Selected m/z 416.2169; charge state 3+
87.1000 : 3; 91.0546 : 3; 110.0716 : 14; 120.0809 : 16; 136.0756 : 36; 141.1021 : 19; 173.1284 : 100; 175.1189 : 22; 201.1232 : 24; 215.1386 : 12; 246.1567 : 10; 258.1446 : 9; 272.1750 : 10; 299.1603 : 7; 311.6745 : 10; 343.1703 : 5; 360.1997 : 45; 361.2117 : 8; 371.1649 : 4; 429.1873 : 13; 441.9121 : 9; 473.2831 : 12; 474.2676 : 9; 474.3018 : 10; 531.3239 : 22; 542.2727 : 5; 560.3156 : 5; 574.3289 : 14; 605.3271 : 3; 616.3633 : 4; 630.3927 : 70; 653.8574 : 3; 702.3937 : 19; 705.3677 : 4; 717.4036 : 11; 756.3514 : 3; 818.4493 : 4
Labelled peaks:
  360.1997 y3
  136.0756 imm(Y)
  175.1189 y1
  110.0716 imm(H)
  574.3289 y5
  429.1873 b3
  473.2831 y4
  246.1567 y2
  343.1703 y3-NH3
  542.2727 b4
  705.3677 y6
  818.4493 y7
  756.3514 b6-H2O
Leading candidate: YQHLMTINAR
ID confidence: near certain, 99%
Formula: C54H87N17O15S
Bonds covered: 7 of 9
Species: Mus musculus
Measured neutral mass: 1245.629 Da
Stretches of unproven order: Y1-H3

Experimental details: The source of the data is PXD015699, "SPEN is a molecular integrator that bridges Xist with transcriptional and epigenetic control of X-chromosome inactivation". Organism(s): Mus musculus. Nuclear extracts from 50 million cells, sonication and Benzonase digestion, overnight GFP-trap magnetic agarose immunoprecipitation, five washes. Conditions of this sample: material: nuclear extract; extract: GFP-trap immunoprecipitate. Proteins were cut into peptides with trypsin. Peptides were fragmented with HCD and the spectra were recorded on Q Exactive HF-X.